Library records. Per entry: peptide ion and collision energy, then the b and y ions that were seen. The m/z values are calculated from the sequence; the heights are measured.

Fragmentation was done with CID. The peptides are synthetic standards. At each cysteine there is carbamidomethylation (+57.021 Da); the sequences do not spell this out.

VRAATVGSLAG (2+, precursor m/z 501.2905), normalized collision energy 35
```text
463.775:100 [b10++]
428.256:44 [b9++]
855.505:24 [b9]
598.367:13 [b6]
742.421:8 [b8]
404.214:5 [y5]
398.251:4 [b4]
604.330:4 [y7]
655.389:3 [b7]
147.076:2 [y2]
256.177:2 [b2]
260.160:2 [y3]
451.756:2 [y10++]
746.404:2 [y9]
327.214:1 [b3]
371.714:1 [b8++]
```

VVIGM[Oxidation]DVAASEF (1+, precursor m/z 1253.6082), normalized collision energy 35
```text
1088.529:100 [b11]
872.455:90 [b9]
1055.471:43 [y10]
730.380:34 [b7]
801.417:34 [b8]
942.387:32 [y9]
959.487:29 [b10]
631.312:11 [b6]
516.285:3 [b5]
738.330:3 [y7]
524.235:2 [y5]
885.366:2 [y8]
```

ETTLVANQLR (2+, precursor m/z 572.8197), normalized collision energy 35
```text
601.342:100 [y5]
700.410:39 [y6]
530.305:31 [y4]
544.298:23 [b5]
457.775:11 [y8++]
288.203:10 [y2]
445.229:9 [b4]
813.494:9 [y7]
615.335:8 [b6]
175.119:7 [y1]
914.542:7 [y8]
970.520:7 [b9]
416.262:6 [y3]
857.436:5 [b8]
508.298:4 [y9++]
332.145:3 [b3]
231.098:2 [b2]
729.378:2 [b7]
407.251:1 [y7++]
```

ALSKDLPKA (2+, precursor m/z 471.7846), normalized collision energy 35
```text
428.287:100 [y4]
758.441:70 [y7]
436.266:60 [y8++]
379.724:49 [y7++]
628.366:45 [b6]
515.282:35 [b5]
185.128:30 [b2]
315.203:29 [y3]
725.419:20 [b7]
543.314:17 [y5]
218.150:12 [y2]
427.261:11 [b8++]
671.409:11 [y6]
400.255:7 [b4]
272.160:6 [b3]
200.631:3 [b4++]
214.647:3 [y4++]
336.208:3 [y6++]
363.213:3 [b7++]
314.687:2 [b6++]
```

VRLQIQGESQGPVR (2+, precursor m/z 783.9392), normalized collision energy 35
```text
643.352:100 [y6]
924.526:86 [b8]
738.462:55 [b6]
829.416:54 [y8]
1392.759:43 [b13]
957.475:42 [y9]
1070.559:40 [y10]
1311.702:34 [y12]
1139.617:32 [b10]
1196.638:29 [b11]
428.262:25 [y4]
610.404:20 [b5]
497.319:14 [b4]
556.320:14 [y5]
734.405:12 [y13++]
1198.617:12 [y11]
656.354:11 [y12++]
696.883:11 [b13++]
1011.558:11 [b9]
598.823:9 [b11++]
772.395:9 [y7]
795.484:9 [b7]
369.261:8 [b3]
371.240:8 [y3]
398.245:8 [b7++]
535.783:8 [y10++]
570.312:8 [b10++]
256.177:6 [b2]
506.283:6 [b9++]
462.767:5 [b8++]
479.241:5 [y9++]
647.349:5 [b12++]
1293.691:3 [b12]
```